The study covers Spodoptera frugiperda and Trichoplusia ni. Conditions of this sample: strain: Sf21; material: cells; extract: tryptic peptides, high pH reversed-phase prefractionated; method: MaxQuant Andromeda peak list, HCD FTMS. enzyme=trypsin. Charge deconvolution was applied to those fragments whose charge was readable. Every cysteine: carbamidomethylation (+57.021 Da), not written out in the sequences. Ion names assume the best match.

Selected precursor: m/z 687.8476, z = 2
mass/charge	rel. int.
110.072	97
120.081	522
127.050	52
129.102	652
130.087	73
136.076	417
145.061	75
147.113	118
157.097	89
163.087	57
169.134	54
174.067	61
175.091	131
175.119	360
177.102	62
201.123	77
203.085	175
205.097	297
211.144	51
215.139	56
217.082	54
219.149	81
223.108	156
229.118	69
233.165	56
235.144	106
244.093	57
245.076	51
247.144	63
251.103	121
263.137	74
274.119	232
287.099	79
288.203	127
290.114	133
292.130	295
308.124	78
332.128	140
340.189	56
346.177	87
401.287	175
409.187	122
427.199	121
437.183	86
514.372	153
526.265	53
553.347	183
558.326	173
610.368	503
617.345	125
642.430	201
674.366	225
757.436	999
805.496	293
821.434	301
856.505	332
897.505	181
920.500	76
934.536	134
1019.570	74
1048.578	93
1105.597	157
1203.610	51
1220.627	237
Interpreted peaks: 757.436 y7-CH4SO | 120.081 F immonium | 610.368 y6-CH4SO | 136.076 Y immonium | 175.119 y1 | 856.505 y8-CH4SO | 821.434 y7 | 205.097 b2 | 292.130 b3 | 274.119 b3-H2O | 674.366 y6 | 553.347 y5-CH4SO | 290.114 internal GSY-H2O | 617.345 y5 | 437.183 b4-H2O | 308.124 internal GSY | 920.500 y8 | 1019.570 y9-CH4SO | 177.102 a2
Putative peptide: FGSYVFGPVVM[+15.9949]R
Reliability: 0.99
Mods: oxidation on M11
Elemental formula: C65H95N15O16S
Theoretical neutral mass: 1373.6802 Da
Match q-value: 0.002
From protein: Pentatricopeptide repeat-containing protein 2, mitochondrial-like (LOC118265653, A0A2H1VPG8)
Observed mass: 1373.681 Da
Order not shown by the fragments: F1-G2, P8-M11